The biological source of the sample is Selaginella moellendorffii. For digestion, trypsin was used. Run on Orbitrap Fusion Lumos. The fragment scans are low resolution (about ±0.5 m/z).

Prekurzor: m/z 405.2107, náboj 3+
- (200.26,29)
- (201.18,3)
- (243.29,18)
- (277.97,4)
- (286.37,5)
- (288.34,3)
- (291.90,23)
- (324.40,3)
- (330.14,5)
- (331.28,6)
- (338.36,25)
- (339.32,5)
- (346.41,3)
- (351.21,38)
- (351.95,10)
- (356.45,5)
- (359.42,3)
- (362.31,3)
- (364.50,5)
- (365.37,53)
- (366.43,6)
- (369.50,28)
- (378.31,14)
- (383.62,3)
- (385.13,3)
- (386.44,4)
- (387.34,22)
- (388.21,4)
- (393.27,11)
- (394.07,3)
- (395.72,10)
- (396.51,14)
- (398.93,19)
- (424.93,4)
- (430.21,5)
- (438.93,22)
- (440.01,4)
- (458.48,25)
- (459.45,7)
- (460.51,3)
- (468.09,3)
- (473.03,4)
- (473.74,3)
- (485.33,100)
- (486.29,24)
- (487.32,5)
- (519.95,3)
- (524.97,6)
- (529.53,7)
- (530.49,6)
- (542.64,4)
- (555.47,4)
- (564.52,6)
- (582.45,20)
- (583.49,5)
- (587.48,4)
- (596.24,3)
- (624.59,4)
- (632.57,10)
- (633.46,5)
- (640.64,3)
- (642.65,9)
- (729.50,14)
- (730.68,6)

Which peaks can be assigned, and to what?
b4²⁺ or y3²⁺ (243.29), b5²⁺ (291.90), y2 or b3 (338.36), y5²⁺ or b6²⁺ (365.37), y6²⁺ or b7²⁺ (438.93), y3 or b4 (485.33), b5 (582.45), b5 isotope (583.49), y4 (632.57), y4 isotope (633.46), y5 or b6 (729.50)

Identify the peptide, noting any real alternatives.
LHSFPFFYR (confidence 0.90)

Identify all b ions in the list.
b5.

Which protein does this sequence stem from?
Uncharacterized protein (SELMODRAFT_94950, D8RJ94), residues 554 to 562 (shared; other genes: 1).